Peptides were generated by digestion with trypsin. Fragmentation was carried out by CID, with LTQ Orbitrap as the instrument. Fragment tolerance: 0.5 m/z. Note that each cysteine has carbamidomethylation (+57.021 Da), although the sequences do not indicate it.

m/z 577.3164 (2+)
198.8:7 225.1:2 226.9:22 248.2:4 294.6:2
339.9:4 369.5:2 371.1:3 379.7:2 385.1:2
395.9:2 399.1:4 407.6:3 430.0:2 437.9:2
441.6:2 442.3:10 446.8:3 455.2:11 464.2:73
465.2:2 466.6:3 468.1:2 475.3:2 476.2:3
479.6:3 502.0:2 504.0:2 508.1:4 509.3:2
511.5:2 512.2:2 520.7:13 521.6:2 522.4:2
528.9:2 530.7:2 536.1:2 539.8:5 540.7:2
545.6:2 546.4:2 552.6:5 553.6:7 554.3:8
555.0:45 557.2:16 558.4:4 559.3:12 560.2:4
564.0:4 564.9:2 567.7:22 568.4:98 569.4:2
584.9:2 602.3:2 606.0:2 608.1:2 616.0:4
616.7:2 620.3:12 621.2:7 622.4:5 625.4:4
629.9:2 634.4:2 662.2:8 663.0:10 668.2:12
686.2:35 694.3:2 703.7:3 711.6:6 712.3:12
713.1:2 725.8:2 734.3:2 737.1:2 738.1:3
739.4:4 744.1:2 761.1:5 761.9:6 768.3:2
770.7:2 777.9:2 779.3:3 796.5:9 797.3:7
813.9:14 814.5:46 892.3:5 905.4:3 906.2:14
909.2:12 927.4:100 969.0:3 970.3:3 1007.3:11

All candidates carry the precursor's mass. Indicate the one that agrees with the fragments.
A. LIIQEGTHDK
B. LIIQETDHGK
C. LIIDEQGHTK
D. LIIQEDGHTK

D: LIIQEDGHTK.

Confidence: confident
Fragment assignments:
226.9	b2
248.2	y2
385.1	y3
442.3	y4
455.2	y8-H2O 2+
464.2	y8 2+
520.7	y9 2+
557.2	y5
558.4	y5 iso1
568.4	parent-H2O 2+
668.2	y6-H2O
686.2	y6
694.3	b6-H2O
712.3	b6
814.5	y7
906.2	b8
927.4	y8
1007.3	b9